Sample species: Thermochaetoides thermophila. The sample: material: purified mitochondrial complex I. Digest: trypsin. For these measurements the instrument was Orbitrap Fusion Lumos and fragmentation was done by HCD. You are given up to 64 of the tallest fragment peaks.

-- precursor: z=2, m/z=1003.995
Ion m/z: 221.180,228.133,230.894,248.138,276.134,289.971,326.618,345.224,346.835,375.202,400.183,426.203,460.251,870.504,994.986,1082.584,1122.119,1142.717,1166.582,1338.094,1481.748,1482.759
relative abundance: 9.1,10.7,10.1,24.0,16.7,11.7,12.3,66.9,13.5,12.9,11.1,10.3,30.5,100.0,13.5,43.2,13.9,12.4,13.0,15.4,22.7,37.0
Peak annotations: 345.224 -> y3 +GLR; 460.251 -> y4 +N(+0.98); 870.504 -> y8; 1082.584 -> y10 +PD; 1481.748 -> y14; 276.134 -> b2 +QF; 248.138 -> a2; 994.986 -> prec-H2O 2+; 400.183 -> int(SPSQ); 1482.759 -> y14 isotope
Ranked matches: {"QFYSPSQSPDPSILN(+0.98)GLR": 0.90}
PTMs: deamidation on N15 | Formula: C89H135N23O30 | Calculated monoisotopic mass: 2005.9745 Da | Intensity explained: 72% | Bond coverage: 6 of 17 | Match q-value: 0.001 | Source protein: Glutamyl-tRNA(Gln) amidotransferase subunit A, mitochondrial (CTHT_0013200, G0S1D4) | Protein positions: 224-241 | Organism: Chaetomium thermophilum | Residues the ladder does not order: Q1-F2, Y3-S4, P5-S8, P9-D10, P11-L14, G16-R18